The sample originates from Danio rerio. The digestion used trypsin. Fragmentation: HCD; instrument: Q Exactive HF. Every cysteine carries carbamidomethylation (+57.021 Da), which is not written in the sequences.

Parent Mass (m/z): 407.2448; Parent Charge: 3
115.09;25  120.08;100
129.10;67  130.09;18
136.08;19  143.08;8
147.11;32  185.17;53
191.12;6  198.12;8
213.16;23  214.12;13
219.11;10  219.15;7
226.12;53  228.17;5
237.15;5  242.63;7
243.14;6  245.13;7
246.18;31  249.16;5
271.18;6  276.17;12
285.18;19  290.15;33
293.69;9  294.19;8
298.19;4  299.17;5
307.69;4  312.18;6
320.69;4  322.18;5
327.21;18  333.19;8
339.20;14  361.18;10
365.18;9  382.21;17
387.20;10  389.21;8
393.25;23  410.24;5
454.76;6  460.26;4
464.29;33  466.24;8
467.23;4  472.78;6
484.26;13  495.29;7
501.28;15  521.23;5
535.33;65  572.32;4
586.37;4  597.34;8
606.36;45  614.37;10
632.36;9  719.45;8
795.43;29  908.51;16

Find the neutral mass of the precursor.
Applying (m/z − 1.00728) × 3 yields 1218.713 Da.

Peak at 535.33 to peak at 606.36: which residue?
The residue mass of alanine (A) is 71.04, which matches the gap of 71.03.

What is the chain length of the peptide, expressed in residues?
Residues: 11.

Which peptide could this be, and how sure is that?
FKPQLAAAFVK, probability 0.99

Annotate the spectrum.
F immonium = 120.08, y1-H2O = 129.10, y5 = 535.33, int. PQ = 226.12, y6 = 606.36, int. AAF = 290.15, y4 = 464.29, y1 = 147.11, y2 = 246.18, int. AA-CO = 115.09, y3 = 393.25, y1-NH3 = 130.09, b4 = 501.28, int. PQL = 339.20, int. AAA = 214.12, b4-NH3 = 484.26, b2 = 276.17, int. AF = 219.11, b5 = 614.37, y7 = 719.45, b5-NH3 = 597.34, int. AA = 143.08, int. PQ-CO = 198.12, b4-NH3^2 = 242.63, int. AF-CO = 191.12, y9^2 = 472.78, y2-H2O = 228.17, int. PQLA = 410.24, b5-NH3^2 = 299.17, b5^2 = 307.69, a5 = 586.37

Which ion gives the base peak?
The peak at m/z 120.08 belongs to F immonium, i.e. the immonium ion of phenylalanine.

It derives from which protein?
Pro-cathepsin H (ctsh, Q6NWF2), residues 211 to 221.

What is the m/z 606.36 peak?
The peak at m/z 606.36 is the ion y6, which here means the last 6 residues (AAAFVK), charge 1+.

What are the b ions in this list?
b2, b4 and b5.